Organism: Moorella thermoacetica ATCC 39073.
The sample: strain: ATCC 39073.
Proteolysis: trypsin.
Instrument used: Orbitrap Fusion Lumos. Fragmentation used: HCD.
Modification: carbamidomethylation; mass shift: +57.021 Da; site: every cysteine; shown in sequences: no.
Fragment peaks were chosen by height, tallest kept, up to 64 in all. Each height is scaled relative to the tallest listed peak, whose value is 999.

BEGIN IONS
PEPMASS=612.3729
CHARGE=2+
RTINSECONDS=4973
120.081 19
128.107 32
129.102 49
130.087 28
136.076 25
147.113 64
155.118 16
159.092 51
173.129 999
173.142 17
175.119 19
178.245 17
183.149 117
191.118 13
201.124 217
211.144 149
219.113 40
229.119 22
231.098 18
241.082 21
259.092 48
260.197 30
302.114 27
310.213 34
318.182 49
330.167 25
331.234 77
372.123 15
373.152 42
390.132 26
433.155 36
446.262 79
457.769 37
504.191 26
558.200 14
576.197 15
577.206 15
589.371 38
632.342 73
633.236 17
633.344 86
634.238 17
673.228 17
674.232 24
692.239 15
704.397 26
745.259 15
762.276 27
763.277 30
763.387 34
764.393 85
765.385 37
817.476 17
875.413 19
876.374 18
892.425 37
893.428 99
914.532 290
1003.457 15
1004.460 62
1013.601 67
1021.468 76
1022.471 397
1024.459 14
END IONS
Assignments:
175.119 y1 +R
589.371 y5
704.397 y6 +D
817.476 y7 +L
914.532 y8 +P
457.769 y8^2+
1013.601 y9 +V
211.144 b2 +PI
310.213 b3 +V
183.149 a2
What it could be: {"PIVPLDISITR": "99%"}
Mods: none
Calculated mass: 1222.7285 Da
Precursor error: +2.2 ppm
Cleavages seen: 6 of 10
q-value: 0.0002
Termini: one end was not made by the enzyme
Order taken from the database: P1-I2, I7-T10